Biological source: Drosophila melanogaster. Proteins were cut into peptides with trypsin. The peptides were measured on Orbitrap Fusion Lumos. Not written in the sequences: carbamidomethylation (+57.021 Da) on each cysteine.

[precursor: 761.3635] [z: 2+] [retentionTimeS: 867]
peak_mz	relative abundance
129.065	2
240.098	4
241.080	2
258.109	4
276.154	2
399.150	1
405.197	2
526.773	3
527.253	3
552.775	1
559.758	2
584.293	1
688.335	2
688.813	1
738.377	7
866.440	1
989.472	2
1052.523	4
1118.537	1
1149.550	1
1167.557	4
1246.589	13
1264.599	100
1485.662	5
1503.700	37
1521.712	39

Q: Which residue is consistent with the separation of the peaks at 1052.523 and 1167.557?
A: Gap of 115.034 observed, consistent with residue mass 115.027 for asparagine (N) with deamidation.

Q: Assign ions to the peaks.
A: 240.098 -> b2-H2O, 241.080 -> b2-NH3, 258.109 -> b2, 276.154 -> y2, 399.150 -> internal-PN[+0.9840]GE, 405.197 -> y3, 526.773 -> y9 2+, 584.293 -> y10 2+, 688.335 -> y12-NH3 2+, 738.377 -> y6, 1052.523 -> y9, 1149.550 -> y10-H2O, 1167.557 -> y10, 1246.589 -> b11, 1264.599 -> y11, 1521.712 -> p

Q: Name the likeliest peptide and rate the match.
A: EQPN[+0.9840]GEKPHVEEK - 0.99

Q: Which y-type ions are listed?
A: y2, y3, y6, y9, y10 and y11.

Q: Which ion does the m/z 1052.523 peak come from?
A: m/z 1052.523 is assigned as y9, that is, the last 9 residues (GEKPHVEEK), charge 1+.